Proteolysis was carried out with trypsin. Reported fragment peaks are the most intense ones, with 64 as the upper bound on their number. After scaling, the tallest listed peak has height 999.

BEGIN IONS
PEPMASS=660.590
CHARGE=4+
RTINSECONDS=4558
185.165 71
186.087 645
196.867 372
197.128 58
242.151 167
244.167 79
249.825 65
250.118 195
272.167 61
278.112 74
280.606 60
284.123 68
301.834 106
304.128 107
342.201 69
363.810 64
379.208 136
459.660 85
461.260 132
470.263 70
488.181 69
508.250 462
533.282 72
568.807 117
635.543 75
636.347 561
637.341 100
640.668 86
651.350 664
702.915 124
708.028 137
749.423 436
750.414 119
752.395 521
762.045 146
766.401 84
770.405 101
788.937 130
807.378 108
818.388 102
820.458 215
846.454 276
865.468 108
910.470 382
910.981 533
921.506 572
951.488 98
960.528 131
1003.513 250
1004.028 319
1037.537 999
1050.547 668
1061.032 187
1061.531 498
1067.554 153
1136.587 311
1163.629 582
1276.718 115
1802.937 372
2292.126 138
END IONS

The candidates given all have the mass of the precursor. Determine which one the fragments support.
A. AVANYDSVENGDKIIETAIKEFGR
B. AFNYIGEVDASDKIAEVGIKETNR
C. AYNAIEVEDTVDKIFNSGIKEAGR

Candidate A.

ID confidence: 99%
Fragment matches: 186.087 (internal AN), 242.151 (b3+), 250.118 (internal NY-CO), 278.112 (internal NY), 379.208 (y3+), 461.260 (y8++), 508.250 (y4+), 636.347 (y5+), 702.915 (y12++), 749.423 (y6+), 762.045 (y20+++), 788.937 (y14++), 820.458 (y7+), 910.470 (y16++), 921.506 (y8+), 951.488 (y17-NH3++), 1003.513 (y18++), 1050.547 (y9+), 1061.032 (y19++), 1163.629 (y10+), 1276.718 (y11+), 1802.937 (y16-NH3+)